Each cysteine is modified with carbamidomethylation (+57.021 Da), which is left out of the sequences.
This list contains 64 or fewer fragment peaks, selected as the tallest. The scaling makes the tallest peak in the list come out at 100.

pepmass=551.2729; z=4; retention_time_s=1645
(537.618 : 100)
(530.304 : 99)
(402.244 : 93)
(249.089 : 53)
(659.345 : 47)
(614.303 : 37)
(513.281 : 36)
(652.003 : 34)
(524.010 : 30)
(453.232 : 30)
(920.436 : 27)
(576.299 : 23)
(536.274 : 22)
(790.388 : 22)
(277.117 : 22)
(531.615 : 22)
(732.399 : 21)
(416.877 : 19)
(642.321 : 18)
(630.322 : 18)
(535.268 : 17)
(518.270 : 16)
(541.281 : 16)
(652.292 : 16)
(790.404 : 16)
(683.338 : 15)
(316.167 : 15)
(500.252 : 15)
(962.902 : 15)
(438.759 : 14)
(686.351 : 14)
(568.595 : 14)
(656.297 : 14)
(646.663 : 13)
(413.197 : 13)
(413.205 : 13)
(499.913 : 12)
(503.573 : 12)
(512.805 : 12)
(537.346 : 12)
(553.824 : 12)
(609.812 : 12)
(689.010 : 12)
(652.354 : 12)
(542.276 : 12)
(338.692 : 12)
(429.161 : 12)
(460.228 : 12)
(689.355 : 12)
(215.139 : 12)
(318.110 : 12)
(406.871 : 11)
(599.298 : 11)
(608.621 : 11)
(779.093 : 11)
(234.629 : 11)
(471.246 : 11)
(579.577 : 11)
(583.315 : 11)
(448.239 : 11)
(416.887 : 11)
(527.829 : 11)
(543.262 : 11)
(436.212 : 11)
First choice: M(ox)TLDDFRIKFEMEQNLR, 99%
Elemental formula: C95H152N26O30S2 | Calculated mass: 2201.0609 Da | Cleavages seen: 9 of 16 | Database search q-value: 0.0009 | Protein: Keratin, type I cytoskeletal 9 (KRT9, P35527) | Residues: 234-250 | Neutral mass: 2201.062 Da | Stretches of unproven order: M1-T2, R7-F10, N15-R17
What each peak is: 537.618 y12+++, 530.304 y4, 402.244 y3, 249.089 b2, 659.345 y5, 614.303 y14+++, 513.281 y4-NH3, 652.003 y15+++, 790.388 y6, 277.117 internal-FE, 732.399 y11++, 642.321 b10++, 535.268 precursor-CH4SO++++, 215.139 internal-TL

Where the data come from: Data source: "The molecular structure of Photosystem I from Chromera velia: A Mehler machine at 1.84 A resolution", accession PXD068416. Taxonomy: Chromera velia. The sample: extract: in-gel tryptic digest. Protein digestion was performed with trypsin. MS/MS acquired on timsTOF SCP.